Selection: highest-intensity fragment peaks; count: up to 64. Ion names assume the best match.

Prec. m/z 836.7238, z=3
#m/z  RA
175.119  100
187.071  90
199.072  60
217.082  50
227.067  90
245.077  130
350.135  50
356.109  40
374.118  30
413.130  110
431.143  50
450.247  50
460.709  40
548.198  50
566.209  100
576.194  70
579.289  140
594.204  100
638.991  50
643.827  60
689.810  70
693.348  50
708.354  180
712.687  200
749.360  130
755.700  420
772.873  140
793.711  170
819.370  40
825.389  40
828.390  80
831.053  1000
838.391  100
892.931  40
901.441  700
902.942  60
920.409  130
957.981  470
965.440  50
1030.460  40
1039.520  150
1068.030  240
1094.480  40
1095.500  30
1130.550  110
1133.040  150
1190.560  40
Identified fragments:
175.119,y(1)
187.071,internal-EG
217.082,a(2)
227.067,b(2)-H2O
245.077,b(2)
350.135,internal-EGY
356.109,b(3)-H2O
374.118,b(3)
413.130,b(4)-H2O
431.143,b(4)
450.247,y(3)
460.709,y(7)++
566.209,a(5)
576.194,b(5)-H2O
579.289,y(4)
594.204,b(5)
643.827,y(10)++
689.810,b(11)++
708.354,y(11)++
772.873,y(12)++
793.711,y(19)+++
828.390,y(13)-H2O++
831.053,parent-NH3+++
892.931,y(14)-NH3++
901.441,y(14)++
920.409,y(7)
957.981,y(15)++
965.440,b(16)++
1039.520,y(16)++
1068.030,y(17)++
1130.550,y(9)
Best hit: EDEGYIKEEERPLPEN[Deamidated]EFQR
Confidence: 98%
Alternatives: nothing close
Modified residues: deamidation on N16 | Explained intensity: 76% | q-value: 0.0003 | Residues the ladder does not order: K7-E8, P12-L13, P14-N16, F18-Q19

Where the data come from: Species sampled: Mus musculus. Recorded for this sample: material: brain. The sample was digested using trypsin. Recorded on Q Exactive.